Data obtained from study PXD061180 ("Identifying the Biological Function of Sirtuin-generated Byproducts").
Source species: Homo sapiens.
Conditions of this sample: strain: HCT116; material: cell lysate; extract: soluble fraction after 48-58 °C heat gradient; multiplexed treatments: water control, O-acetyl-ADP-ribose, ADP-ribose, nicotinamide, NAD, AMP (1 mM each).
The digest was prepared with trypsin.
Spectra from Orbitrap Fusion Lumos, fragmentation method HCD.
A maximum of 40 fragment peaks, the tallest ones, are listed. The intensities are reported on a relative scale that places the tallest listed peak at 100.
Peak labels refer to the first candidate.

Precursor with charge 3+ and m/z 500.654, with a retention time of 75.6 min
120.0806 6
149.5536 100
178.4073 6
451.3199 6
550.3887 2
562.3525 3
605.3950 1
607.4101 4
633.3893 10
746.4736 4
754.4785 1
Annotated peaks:
b4	633.3893
y1	451.3199
immonium F	120.0806
b5	746.4736
y3	607.4101
b3	562.3525
y2	550.3887
y4	754.4785
a4	605.3950
Assignment: [+304.2071]-SLGAIFGVK[+304.2071]
Confidence: 99%
Runners-up: nothing close
Molecular formula: C58[13C]14H120N12[15N]4O17 | Explained intensity: 26% | Cleavages seen: 6 of 8 | Source protein: Sulfide:quinone oxidoreductase, mitochondrial (SQOR, Q9Y6N5) | Protein positions: 232-240 | Measured neutral mass: 1498.940 Da | Order not shown by the fragments: S1-G3